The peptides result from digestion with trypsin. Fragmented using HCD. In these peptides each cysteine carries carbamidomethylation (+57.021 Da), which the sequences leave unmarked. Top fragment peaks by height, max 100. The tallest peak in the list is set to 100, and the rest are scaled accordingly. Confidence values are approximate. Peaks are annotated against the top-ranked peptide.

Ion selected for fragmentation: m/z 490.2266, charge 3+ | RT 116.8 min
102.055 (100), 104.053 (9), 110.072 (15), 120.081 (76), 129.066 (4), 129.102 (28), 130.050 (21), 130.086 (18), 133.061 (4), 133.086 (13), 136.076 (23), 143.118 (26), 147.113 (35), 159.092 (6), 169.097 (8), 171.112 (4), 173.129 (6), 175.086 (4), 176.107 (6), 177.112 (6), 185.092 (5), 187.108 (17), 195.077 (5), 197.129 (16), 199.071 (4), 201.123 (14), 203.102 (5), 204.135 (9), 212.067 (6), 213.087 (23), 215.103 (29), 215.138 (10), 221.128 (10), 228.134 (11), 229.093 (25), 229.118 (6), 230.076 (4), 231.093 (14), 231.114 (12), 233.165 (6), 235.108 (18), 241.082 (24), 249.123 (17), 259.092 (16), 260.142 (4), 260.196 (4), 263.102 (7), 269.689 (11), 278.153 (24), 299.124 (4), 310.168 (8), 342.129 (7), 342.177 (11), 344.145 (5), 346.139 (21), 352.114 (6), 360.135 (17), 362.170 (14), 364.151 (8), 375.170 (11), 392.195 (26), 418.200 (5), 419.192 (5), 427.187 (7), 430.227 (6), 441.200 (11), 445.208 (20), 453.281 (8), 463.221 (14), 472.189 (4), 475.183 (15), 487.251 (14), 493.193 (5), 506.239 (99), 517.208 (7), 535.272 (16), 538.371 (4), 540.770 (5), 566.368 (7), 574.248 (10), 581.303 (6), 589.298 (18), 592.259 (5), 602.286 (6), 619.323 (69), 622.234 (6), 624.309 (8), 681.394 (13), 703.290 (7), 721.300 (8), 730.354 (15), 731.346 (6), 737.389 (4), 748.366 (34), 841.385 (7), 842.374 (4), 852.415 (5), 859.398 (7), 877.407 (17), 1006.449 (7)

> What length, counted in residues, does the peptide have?
12 residues.

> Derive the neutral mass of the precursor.
Subtract 1.00728 from the m/z and multiply the result by 3: 1467.658 Da.

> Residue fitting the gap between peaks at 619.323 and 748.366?
The two peaks differ by 129.043; this matches glutamate (E), residue mass 129.043.

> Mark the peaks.
147.113	y1 +K
278.153	y2 +M
392.195	y3 +N
506.239	y4 +N
619.323	y5 +I
310.168	y5 2+
748.366	y6 +E
877.407	y7 +E
1006.449	y8 +E
215.103	b2 +VD
362.170	b3 +F
463.221	b4 +T
592.259	b5 +E
721.300	b6 +E
129.102	y1-H2O
130.086	y1-NH3
260.142	y2-H2O
375.170	y3-NH3
730.354	y6-H2O
731.346	y6-NH3
859.398	y7-H2O
445.208	b4-H2O
574.248	b5-H2O
703.290	b6-H2O
187.108	a2
221.128	int(FT-CO)
228.134	int(IN)
229.093	int(NN)
231.114	int(FT-H2O)
235.108	int(DF-CO)
241.082	int(EE-H2O)
249.123	int(FT)
259.092	int(EE)
263.102	int(DF)
342.177	int(INN)
346.139	int(DFT-H2O)
360.135	int(NNM)
364.151	int(DFT)
493.193	int(DFTE)
102.055	imm(E)
104.053	imm(M)
120.081	imm(F)

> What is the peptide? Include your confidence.
VDFTEEEINNMK, confident

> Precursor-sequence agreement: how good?
Error in ppm: +1.9 (calculated m/z 490.2257).